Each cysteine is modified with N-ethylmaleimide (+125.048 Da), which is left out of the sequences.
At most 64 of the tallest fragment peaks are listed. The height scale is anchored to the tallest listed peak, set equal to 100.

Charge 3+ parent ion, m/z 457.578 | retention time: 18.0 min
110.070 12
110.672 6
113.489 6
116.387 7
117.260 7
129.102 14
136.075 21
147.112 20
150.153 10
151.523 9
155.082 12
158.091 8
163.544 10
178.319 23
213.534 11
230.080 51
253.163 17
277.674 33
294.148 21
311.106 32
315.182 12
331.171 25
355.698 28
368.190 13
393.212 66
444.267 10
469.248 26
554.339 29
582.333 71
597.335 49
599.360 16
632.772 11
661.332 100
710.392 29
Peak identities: y1 +K = 147.112, y2 +M[Oxidation] = 294.148, y6 = 661.332, y6^2 = 331.171, b3 +GTR = 315.182, b3^2 = 158.091, b5 +PG = 469.248, b6 +I = 582.333, b7 +Q = 710.392, b7^2 = 355.698, y1-H2O = 129.102, y6-CH4SO = 597.335, a6 = 554.339, internal PG = 155.082, internal PAQA = 368.190
Candidate: GTRPGIQPAQAM[Oxidation]K - very high, 99%
Modifications: oxidation on M12 | Calculated monoisotopic mass: 1369.7136 Da | Bonds covered: 6 of 12 | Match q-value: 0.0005 | Observed mass: 1369.712 Da | Order taken from the database: G1-R3, P4-G5, P8-A11

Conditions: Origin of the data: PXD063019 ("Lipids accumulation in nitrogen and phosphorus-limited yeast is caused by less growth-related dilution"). Species in the dataset: Yarrowia lipolytica and Rhodotorula toruloides. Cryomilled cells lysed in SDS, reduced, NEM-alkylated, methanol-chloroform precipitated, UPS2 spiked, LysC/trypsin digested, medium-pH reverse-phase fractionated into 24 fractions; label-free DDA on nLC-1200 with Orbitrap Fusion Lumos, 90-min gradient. Recorded for this sample: strain: IFO0880; material: cells; method: label-free data-dependent acquisition, Orbitrap Fusion Lumos. Enzymatic digestion was performed using trypsin. The fragments were produced by HCD.